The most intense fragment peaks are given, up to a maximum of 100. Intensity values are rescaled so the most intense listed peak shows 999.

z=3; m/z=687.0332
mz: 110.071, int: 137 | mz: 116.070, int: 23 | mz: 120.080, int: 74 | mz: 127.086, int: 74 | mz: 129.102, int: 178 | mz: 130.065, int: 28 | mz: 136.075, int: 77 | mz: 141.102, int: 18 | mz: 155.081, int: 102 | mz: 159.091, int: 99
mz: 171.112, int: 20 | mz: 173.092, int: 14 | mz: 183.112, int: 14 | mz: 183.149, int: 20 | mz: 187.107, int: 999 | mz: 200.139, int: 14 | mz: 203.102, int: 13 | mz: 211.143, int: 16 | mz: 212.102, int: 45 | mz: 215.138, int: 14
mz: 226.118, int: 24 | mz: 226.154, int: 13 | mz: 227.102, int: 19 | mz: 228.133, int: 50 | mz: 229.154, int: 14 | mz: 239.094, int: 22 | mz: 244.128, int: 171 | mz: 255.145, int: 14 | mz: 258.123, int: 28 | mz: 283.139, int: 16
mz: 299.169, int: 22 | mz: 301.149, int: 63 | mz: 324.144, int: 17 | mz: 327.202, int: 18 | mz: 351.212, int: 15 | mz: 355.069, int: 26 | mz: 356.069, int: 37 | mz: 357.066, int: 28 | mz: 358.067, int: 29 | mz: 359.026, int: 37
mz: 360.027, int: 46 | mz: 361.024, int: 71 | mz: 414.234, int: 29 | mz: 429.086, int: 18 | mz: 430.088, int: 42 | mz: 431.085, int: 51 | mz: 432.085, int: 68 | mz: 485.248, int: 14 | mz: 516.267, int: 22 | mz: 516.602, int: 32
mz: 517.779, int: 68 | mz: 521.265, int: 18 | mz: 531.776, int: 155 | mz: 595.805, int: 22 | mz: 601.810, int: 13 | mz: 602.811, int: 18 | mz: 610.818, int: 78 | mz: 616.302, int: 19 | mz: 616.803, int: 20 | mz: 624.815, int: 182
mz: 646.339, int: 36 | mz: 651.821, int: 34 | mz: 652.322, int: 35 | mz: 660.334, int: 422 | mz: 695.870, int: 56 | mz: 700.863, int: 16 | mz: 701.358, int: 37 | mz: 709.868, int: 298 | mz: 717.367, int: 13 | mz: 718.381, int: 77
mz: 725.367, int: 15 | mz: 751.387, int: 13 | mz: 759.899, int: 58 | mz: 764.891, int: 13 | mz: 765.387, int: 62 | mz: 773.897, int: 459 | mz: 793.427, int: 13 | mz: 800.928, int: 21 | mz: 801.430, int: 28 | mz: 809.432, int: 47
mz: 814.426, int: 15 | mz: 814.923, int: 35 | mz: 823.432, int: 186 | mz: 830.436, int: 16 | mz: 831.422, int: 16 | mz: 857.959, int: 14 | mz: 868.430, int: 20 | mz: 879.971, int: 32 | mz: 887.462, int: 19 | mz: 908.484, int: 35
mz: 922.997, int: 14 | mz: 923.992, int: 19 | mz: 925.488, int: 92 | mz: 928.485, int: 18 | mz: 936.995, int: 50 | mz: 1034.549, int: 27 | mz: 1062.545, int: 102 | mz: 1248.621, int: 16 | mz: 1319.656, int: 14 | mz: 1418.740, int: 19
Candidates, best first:
* PPRPVYTNHWAVQVLGGPA, 0.99
Modified residues: none
Bond coverage: 11 of 18
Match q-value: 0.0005
Protein: Proprotein convertase subtilisin/kexin type 6 (PCSK6, P29122)
Taxon: Homo sapiens
What each peak is: 110.071 is immonium H; 127.086 is GP-CO internal; 136.075 is immonium Y; 155.081 is GP internal; 159.091 is immonium W; 171.112 is AV internal; 187.107 is y2; 200.139 is VQ-CO internal; 212.102 is GGP internal; 226.118 is y3-H2O; 228.133 is VQ internal; 244.128 is y3; 258.123 is WA internal; 283.139 is y4-H2O; 299.169 is AVQ internal; 301.149 is y4; 324.144 is HW internal; 327.202 is VQV internal; 351.212 is b3; 414.234 is y5; 485.248 is WAVQ internal; 531.776 is b9++; 616.302 is b10-NH3++; 616.803 is b10-NH3++ 13C; 624.815 is b10++; 651.821 is b11-NH3++; 652.322 is b11-NH3++ 13C; 660.334 is b11++; 700.863 is b12-H2O++; 701.358 is b12-NH3++; 709.868 is b12++; 764.891 is b13-H2O++; 765.387 is b13-NH3++; 773.897 is b13++; 793.427 is b7-H2O; 814.426 is b14-H2O++; 814.923 is b14-NH3++; 823.432 is b14++; 879.971 is b15++; 908.484 is b16++; 923.992 is y17-H2O++; 925.488 is b8; 928.485 is b17-NH3++; 936.995 is b17++; 1034.549 is a9; 1062.545 is b9; 1248.621 is b10; 1319.656 is b11; 1418.740 is b12

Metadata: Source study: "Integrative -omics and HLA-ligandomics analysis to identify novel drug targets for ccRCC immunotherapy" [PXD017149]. Organism(s): Homo sapiens. Sample details: material: tumor tissue; clinical group: clear cell renal cell carcinoma; extract: HLA class II peptides (Tü39 and L243 immunoprecipitation). Note that the peptides were measured with no protease digestion. Note that the data were acquired on LTQ Orbitrap with HCD fragmentation.